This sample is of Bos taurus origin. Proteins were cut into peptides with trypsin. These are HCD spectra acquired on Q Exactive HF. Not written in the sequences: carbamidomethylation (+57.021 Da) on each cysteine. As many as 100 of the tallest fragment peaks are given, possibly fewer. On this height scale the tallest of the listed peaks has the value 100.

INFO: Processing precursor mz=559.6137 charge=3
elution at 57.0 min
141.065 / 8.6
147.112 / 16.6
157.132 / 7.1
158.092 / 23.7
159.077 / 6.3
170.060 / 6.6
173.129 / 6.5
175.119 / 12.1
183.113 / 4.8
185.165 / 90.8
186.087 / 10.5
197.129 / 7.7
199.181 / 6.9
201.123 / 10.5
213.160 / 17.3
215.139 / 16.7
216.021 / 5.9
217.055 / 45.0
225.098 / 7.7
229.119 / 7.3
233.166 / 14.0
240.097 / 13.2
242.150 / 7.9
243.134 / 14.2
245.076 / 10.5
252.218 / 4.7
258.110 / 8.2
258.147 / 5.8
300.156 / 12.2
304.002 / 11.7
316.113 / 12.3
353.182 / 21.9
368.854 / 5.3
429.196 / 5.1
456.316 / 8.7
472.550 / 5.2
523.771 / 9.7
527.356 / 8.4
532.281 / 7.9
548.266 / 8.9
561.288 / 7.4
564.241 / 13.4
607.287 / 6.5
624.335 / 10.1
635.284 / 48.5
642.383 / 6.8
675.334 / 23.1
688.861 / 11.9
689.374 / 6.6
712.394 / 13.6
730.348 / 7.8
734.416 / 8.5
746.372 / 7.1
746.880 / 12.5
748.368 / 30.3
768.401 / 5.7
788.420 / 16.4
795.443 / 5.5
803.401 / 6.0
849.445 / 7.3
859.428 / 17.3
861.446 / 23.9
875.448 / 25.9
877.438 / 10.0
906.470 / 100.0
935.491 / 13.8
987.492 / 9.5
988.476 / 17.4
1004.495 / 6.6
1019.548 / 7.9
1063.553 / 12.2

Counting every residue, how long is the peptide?
14 residues.

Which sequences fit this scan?
NADEAIQFINEREK
ID confidence: 0.99

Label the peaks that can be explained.
147.112 y1
158.092 a2
186.087 b2
258.147 y2-18
523.771 y8-17^2
532.281 y8^2
624.335 y10^2
675.334 y5
688.861 y11^2
746.372 y12^2
746.880 y12^2 iso1
788.420 y6
935.491 y7
1063.553 y8

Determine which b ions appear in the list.
b2.

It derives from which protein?
Aldehyde dehydrogenase family 3 member A2 (ALDH3A2, A0A3Q1LJ52), residues 389 to 402.